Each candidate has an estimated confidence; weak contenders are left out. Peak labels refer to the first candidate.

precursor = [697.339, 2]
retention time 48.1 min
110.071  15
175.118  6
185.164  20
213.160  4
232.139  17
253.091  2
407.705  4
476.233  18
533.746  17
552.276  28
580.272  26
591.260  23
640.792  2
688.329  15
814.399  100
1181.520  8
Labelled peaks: 175.118 y1 +R; 232.139 y2 +G; 814.399 y7; 407.705 y7(2+); 476.233 y8(2+) +H; 533.746 y9(2+) +D; 1181.520 y10 +D; 591.260 y10(2+); 640.792 y11(2+) +V; 213.160 b2 +LV; 580.272 b5 +DDH; 185.164 a2; 552.276 a5; 688.329 precursor-H2O(2+); 253.091 internal-DH; 110.071 H immonium
Top hit: LVDDHPEVQEGR [99%]
PTMs: none
Elemental formula: C58H92N18O22
Theoretical neutral mass: 1392.6634 Da
Explained intensity: 100%
Backbone bonds with an ion: 7 of 11
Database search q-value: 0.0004

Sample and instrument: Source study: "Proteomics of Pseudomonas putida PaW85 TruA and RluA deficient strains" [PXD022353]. Sample from Pseudomonas putida KT2440. Protease used: trypsin. Instrument for these spectra: LTQ Orbitrap XL.